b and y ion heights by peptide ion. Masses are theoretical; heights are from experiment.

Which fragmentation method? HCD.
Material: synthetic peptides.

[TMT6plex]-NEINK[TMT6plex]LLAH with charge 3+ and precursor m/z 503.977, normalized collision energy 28
156.077;350 [y1]
227.114;140 [y2]
340.198;20 [y3]
473.256;40 [b2]
529.324;220 [b5^2]
585.866;360 [b6^2]
642.408;719 [b7^2]
677.927;999 [b8^2]

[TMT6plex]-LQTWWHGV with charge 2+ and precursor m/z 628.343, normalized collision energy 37
175.108;20 [y2]
312.167;649 [y3]
343.254;160 [b1]
471.313;240 [b2]
498.246;40 [y4]
541.293;100 [b6^2]
569.803;70 [b7^2]
572.361;699 [b3]
684.325;10 [y5]
758.440;999 [b4]
944.519;519 [b5]

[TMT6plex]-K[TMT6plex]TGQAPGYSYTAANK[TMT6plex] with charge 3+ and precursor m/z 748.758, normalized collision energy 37
281.182;10 [y3^2]
294.218;40 [b1^2]
344.742;40 [b2^2]
373.252;130 [b3^2]
376.276;380 [y1]
437.282;999 [b4^2]
472.800;889 [b5^2]
490.319;589 [y2]
521.326;110 [b6^2]
549.837;689 [b7^2]
561.356;759 [y3]
587.428;150 [b1]
631.369;539 [b8^2]
632.393;839 [y4]
650.840;80 [y10^2]
674.885;629 [b9^2]
686.359;20 [y11^2]
688.476;60 [b2]
733.441;729 [y5]
745.497;90 [b3]
756.417;170 [b10^2]
806.940;180 [b11^2]
842.459;80 [b12^2]
873.556;519 [b4]
877.978;40 [b13^2]
896.504;290 [y6]
934.999;20 [b14^2]
944.593;509 [b5]
983.536;370 [y7]
1098.667;60 [b7]
1146.599;60 [y8]
1203.621;100 [y9]
1261.730;50 [b8]
1300.673;220 [y10]
1348.763;50 [b9]
1371.711;40 [y11]
1511.826;10 [b10]

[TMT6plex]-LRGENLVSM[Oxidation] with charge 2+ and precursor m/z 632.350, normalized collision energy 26
166.053;210 [y1]
253.085;659 [y2]
343.213;30 [b4^2]
343.254;10 [b1]
352.154;60 [y3]
400.235;50 [b5^2]
456.777;240 [b6^2]
499.355;30 [b2]
506.311;999 [b7^2]
549.827;579 [b8^2]
685.419;30 [b4]
799.462;20 [b5]
912.546;100 [b6]
921.446;10 [y8]
1011.615;370 [b7]
1098.647;110 [b8]

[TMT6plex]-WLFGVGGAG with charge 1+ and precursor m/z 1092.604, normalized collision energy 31
261.119;30 [y4]
360.188;20 [y5]
416.250;889 [b1]
417.209;40 [y6]
529.334;999 [b2]
564.278;40 [y7]
676.402;619 [b3]
677.362;30 [y8]
733.423;899 [b4]
832.492;619 [b5]
889.513;270 [b6]
946.535;200 [b7]
1017.572;180 [b8]